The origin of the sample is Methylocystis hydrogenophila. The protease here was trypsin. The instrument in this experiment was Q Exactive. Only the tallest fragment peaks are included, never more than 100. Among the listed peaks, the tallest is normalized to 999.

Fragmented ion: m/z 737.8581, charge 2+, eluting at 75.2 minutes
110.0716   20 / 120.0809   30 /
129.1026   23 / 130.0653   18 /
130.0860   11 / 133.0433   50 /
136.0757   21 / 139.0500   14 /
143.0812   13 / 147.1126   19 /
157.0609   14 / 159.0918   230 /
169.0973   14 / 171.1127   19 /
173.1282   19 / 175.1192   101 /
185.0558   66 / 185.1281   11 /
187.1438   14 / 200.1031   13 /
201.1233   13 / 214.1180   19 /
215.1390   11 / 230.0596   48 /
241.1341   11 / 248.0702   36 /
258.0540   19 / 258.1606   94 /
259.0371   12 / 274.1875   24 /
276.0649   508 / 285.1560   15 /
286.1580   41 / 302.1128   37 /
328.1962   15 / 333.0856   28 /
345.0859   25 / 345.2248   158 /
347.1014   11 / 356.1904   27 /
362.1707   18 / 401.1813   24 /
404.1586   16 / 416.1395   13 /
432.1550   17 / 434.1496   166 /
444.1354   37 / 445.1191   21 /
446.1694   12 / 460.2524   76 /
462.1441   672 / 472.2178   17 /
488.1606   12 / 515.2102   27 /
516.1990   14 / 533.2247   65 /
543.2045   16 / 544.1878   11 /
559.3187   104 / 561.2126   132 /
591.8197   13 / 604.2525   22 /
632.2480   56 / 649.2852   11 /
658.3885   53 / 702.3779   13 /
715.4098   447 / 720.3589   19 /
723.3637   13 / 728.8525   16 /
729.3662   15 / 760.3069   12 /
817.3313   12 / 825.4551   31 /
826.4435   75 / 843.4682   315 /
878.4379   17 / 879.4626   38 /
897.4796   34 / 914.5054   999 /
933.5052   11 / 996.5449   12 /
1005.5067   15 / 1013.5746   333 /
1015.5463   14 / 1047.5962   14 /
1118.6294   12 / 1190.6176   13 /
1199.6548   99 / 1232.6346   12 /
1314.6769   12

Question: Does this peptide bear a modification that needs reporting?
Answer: Affirmative: carbamidomethylation on C1.

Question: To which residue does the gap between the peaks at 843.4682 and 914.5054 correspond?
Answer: A residue mass of 71.0371, that of alanine (A), matches the observed gap of 71.0372.

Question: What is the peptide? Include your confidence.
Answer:
1. C[+57.0215]DWVAQGVVDAVR - 0.99

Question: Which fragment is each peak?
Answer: 914.5054 (y9), 462.1441 (b3), 276.0649 (b2), 715.4098 (y7), 1013.5746 (y10), 843.4682 (y8), 159.0918 (immonium W), 434.1496 (a3), 345.2248 (y3), 561.2126 (b4), 559.3187 (y5), 175.1192 (y1), 1199.6548 (y11), 460.2524 (y4), 826.4435 (y8-NH3), 632.2480 (b5), 658.3885 (y6), 133.0433 (a1), 302.1128 (int(DW)), 444.1354 (b3-H2O), 248.0702 (a2), 897.4796 (y9-NH3), 825.4551 (y8-H2O), 356.1904 (int(VAQG)), 274.1875 (y2), 401.1813 (int(DWV)), 604.2525 (a5), 171.1127 (int(VA)), 258.0540 (b2-H2O), 472.2178 (int(DWVA)), 543.2045 (b4-H2O), 728.8525 (prec-H2O++), 285.1560 (int(QGV)), 328.1962 (y3-NH3), 200.1031 (int(AQ)), 591.8197 (y11-NH3++), 760.3069 (b6), 996.5449 (y10-NH3), 817.3313 (b7), 1314.6769 (y12)

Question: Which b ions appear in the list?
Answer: b2, b3, b4, b5, b6 and b7.